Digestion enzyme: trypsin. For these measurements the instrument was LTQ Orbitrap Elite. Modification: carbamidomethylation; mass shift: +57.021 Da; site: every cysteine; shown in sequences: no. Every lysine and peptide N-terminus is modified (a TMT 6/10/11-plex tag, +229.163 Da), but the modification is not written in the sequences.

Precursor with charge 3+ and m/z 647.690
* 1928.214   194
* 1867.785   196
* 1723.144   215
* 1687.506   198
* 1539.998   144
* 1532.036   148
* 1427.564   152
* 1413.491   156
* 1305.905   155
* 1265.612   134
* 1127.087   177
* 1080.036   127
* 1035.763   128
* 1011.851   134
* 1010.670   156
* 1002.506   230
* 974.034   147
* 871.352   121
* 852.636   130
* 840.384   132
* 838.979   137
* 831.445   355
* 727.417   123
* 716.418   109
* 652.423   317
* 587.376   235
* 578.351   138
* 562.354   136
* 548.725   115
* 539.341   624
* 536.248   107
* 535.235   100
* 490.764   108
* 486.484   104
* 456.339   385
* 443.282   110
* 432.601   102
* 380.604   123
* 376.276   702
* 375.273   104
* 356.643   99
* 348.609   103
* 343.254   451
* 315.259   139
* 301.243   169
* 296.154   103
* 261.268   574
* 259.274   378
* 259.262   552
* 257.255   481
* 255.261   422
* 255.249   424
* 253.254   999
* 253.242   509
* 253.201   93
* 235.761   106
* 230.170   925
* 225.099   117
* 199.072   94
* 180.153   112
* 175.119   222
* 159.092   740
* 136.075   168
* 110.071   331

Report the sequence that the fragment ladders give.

The precursor at m/z 647.690 with charge 3+ has a neutral mass of 1940.048 Da.

The y series goes from the C-terminus, and its starting value is water plus a proton (19.018):
y1 376.276: +357.258 = K(+229.16)
y2 539.341: +163.065 = Y
y3 652.423: +113.082 = L/I
The whole peptide (MH+) lies 1288.63 above the last y ion, matching a gap, left open

b ladder, read from the N-terminal end, beginning with a proton (1.007):
b1 343.254: +342.247 = L/I with the terminal +229.16
b2 456.339: +113.085 = L/I
b3 587.376: +131.037 = M
b4 716.418: +129.042 = E
b5 831.445: +115.027 = D
b7 1002.506: +171.061 = a gap, perhaps G + N

The complement of y 652.423 lies 287.13 from b 1002.506: a gap, perhaps M + R, or T + W

Partial sequence: LLMED[gap 171.061][gap 287.13]LYK. L stands for leucine or isoleucine, which have the same mass.

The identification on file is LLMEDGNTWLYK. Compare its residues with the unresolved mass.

Gap 171.061 -> GN (171.064)
Gap 287.13 -> TW (287.127)
Peptide mass: 1940.048 Da (calculated).

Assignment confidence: 99%
Interpreted peaks:
m/z 376.276: y1
m/z 539.341: y2
m/z 652.423: y3
m/z 343.254: b1
m/z 456.339: b2
m/z 587.376: b3
m/z 716.418: b4
m/z 831.445: b5
m/z 1002.506: b7
m/z 315.259: a1
m/z 136.075: immonium Y
m/z 159.092: immonium W
m/z 230.170: cleaved tag